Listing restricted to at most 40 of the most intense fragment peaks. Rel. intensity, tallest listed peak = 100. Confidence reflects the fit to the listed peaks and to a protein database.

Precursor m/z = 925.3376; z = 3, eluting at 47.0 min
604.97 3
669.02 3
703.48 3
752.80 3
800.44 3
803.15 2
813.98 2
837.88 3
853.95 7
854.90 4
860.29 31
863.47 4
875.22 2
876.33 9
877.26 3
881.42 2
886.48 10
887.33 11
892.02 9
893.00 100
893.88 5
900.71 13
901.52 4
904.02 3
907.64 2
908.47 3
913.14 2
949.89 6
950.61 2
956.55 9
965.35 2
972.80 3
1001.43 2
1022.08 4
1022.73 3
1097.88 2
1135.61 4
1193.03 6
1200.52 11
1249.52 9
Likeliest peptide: LYLDELEGS(ph)GNS(ph)GAS(ph)C(cam)KDSSGEMK
Confidence: long shot
Alternative assignments: LYLDELEGS(ph)GNS(ph)GASC(cam)KDSS(ph)GEMK [long shot]; LYLDELEGS(ph)GNS(ph)GASC(cam)KDS(ph)SGEMK [long shot]; LYLDELEGS(ph)GNSGASC(cam)KDS(ph)S(ph)GEMK [long shot]
Positional isomers that this scan does not fully resolve.
Observed mass: 2772.991 Da
Fragment annotation for the leading candidate: 669.02 [y12++]; 703.48 [y13-H3PO4++]; 837.88 [y15++]; 863.47 [y8-H2O+]; 876.33 [b7+]; 877.26 [b7+ isotope]; 881.42 [y8+]; 893.00 [precursor-H3PO4+++]; 900.71 [y17-H3PO4++]; 949.89 [y17++]; 965.35 [y18-H3PO4++]; 1022.08 [y19-H3PO4++]; 1193.03 [y21++]

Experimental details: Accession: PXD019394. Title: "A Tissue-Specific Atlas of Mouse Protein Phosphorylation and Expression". The sample was obtained from Mus musculus. Recorded for this sample: run type: fraction series; material: testis; extract: phosphopeptides, SCX-IMAC enrichment; fraction: 2. Protease: trypsin. Instrument used: LTQ Orbitrap. Fragmentation used: CID. Fragments were measured at unit resolution, so match them within 0.5 m/z.